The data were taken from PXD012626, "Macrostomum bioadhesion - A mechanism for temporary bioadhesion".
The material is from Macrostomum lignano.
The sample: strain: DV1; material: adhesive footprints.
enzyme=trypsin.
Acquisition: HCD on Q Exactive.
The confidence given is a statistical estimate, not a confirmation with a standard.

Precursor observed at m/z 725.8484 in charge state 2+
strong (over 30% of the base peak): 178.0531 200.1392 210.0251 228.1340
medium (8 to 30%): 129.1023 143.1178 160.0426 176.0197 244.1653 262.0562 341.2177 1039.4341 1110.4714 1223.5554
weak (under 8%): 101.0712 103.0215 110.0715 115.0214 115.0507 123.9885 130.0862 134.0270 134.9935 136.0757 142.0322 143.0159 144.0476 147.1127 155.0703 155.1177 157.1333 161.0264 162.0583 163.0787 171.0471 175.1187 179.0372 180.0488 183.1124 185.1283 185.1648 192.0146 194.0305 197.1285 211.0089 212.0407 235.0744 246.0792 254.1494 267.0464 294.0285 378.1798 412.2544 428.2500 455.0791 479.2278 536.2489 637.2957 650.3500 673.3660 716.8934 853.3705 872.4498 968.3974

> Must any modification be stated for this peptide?
Yes, the peptide carries carbamidomethylation on the N-terminus and carbamidomethylation on C12.

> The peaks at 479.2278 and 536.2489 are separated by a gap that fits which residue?
Gap of 57.0211 observed, consistent with residue mass 57.0215 for glycine (G).

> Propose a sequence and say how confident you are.
[Carbamidomethyl]-GILAADESTGTC[Carbamidomethyl]AK - fairly confident, 85%

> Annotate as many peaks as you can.
115.0507 b1, 129.1023 y1-H2O, 130.0862 y1-NH3, 147.1127 y1, 200.1392 a2, 228.1340 b2, 341.2177 b3, 378.1798 y3, 412.2544 b4, 479.2278 y4, 536.2489 y5, 637.2957 y6, 853.3705 y8, 968.3974 y9, 1039.4341 y10, 1110.4714 y11, 1223.5554 y12

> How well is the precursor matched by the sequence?
Against the calculated m/z of 725.8458, the error is +3.6 ppm.

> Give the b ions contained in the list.
b1, b2, b3 and b4.